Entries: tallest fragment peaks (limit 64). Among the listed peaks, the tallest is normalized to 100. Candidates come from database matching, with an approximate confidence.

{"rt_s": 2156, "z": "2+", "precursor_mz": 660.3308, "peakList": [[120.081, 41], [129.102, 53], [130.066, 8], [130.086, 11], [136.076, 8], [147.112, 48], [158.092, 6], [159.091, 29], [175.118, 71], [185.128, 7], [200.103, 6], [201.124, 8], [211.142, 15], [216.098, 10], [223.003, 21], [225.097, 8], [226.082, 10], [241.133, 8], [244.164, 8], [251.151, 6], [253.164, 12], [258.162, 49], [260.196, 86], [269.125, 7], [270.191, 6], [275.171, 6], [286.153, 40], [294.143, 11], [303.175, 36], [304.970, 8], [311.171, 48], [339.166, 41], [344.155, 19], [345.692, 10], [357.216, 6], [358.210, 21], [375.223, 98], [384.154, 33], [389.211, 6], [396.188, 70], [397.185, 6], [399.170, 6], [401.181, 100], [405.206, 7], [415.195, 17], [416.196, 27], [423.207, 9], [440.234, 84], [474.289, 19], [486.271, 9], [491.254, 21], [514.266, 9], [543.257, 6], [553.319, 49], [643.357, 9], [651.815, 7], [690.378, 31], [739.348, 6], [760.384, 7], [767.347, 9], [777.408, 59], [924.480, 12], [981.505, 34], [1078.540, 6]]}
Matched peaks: 175.118 y1 +R | 303.175 y2 +Q | 440.234 y3 +H | 553.319 y4 +L | 690.378 y5 +H | 345.692 y5(2+) | 777.408 y6 +S | 389.211 y6(2+) | 924.480 y7 +F | 981.505 y8 +G | 491.254 y8(2+) | 226.082 b2 +[Gln->pyro-Glu]-QN | 339.166 b3 +I | 396.188 b4 +G | 543.257 b5 +F | 767.347 b7 +SH | 158.092 y1-17 | 286.153 y2-17 | 423.207 y3-17 | 760.384 y6-17 | 311.171 a3 | 739.348 a7 | 651.815 precursor-17(2+) | 225.097 SH internal | 251.151 HL internal | 120.081 imm(F)
Assignment: [Gln->pyro-Glu]-QNIGFSHLHQR, probability 99%
Mods: cyclisation to pyroglutamate on the N-terminus
Elemental formula: C58H86N20O16
Explained intensity: 47%
Bonds covered: 9 of 10
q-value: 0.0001
Source protein: Fanconi anemia group D2 protein homolog (Fancd2, Q80V62)
Neutral mass: 1318.647 Da
Residues the ladder does not order: Q1-N2

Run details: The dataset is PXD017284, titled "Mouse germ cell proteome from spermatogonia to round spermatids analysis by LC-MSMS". This sample is of Mus musculus origin. Recorded for this sample: material: male germ cells; fraction: fraction 5. Digested with trypsin. Spectra from Q Exactive HF, fragmentation method HCD.